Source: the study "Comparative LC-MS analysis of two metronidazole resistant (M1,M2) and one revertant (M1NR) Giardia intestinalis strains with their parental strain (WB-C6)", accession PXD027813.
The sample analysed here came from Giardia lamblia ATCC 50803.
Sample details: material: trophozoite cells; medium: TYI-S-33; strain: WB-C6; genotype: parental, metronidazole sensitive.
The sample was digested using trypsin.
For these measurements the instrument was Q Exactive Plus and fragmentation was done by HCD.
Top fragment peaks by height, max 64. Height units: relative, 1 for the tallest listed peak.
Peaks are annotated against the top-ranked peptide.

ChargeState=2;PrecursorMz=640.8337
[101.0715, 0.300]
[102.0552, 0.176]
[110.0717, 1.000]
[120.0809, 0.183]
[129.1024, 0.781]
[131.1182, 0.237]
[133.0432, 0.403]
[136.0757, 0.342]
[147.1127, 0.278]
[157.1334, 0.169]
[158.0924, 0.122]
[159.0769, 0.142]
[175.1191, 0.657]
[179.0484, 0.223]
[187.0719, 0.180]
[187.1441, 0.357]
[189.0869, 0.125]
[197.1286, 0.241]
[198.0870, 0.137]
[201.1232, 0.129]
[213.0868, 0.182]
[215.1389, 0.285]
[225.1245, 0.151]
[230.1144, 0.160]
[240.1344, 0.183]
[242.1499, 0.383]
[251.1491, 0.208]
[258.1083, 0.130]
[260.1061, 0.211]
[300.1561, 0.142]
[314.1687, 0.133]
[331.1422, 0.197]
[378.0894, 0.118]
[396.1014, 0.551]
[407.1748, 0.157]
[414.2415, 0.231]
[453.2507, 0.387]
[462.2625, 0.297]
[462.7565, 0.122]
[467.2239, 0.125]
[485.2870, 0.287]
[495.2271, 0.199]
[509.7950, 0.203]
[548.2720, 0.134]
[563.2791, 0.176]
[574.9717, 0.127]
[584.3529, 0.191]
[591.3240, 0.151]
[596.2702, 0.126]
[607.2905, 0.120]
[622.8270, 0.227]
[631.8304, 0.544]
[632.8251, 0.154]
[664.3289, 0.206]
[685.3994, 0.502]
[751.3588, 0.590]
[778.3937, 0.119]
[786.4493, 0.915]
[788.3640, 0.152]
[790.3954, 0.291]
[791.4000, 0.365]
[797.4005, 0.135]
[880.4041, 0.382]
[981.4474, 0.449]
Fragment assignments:
175.1191,y1 +R
414.2415,y4 +PAA
485.2870,y5 +A
584.3529,y6 +V
685.3994,y7 +T
786.4493,y8 +T
462.2625,y9²⁺ +H
495.2271,b4
596.2702,b5 +T
158.0924,y1-NH3
453.2507,y9-H2O²⁺
509.7950,y10-H2O²⁺
102.0552,a1
467.2239,a4
631.8304,prec-H2O²⁺
240.1344,int APA
110.0717,Imm-H
Suggested sequence: EDLHTTVAPAAR
Reliability: 98%
Mods: none
Chemical formula: C54H89N17O19
Monoisotopic mass: 1279.6521 Da
Error: +0.6 ppm
Cleavages seen: 7 of 11
Taxon: Giardia intestinalis
Neutral mass: 1279.653 Da
Residues the ladder does not order: E1-L3, P9-A11